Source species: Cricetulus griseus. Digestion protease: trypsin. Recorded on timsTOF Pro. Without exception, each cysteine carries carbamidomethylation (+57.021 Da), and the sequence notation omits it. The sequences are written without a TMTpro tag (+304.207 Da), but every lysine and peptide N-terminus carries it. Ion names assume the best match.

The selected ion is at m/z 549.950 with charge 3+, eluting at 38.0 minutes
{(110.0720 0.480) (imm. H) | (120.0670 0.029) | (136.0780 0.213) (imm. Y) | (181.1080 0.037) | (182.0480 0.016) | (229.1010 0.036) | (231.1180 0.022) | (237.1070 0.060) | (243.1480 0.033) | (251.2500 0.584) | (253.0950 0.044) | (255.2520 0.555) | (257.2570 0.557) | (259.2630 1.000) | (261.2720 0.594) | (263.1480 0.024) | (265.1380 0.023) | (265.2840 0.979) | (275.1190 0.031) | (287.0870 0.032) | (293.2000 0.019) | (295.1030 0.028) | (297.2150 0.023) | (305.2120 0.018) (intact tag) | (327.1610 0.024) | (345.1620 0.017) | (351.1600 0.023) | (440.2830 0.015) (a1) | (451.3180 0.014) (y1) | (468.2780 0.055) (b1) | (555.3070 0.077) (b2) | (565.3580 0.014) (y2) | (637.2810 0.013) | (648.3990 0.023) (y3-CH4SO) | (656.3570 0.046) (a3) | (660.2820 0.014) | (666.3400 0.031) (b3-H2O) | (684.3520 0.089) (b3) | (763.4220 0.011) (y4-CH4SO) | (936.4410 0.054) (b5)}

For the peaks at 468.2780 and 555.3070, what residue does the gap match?
Observed 87.0290, residue mass 87.0320, matched to serine (S).

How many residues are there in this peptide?
It contains 8 residues.

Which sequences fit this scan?
YSEHDM[Oxidation]NK
Probability correct: 99%

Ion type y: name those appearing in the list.
y1 and y2.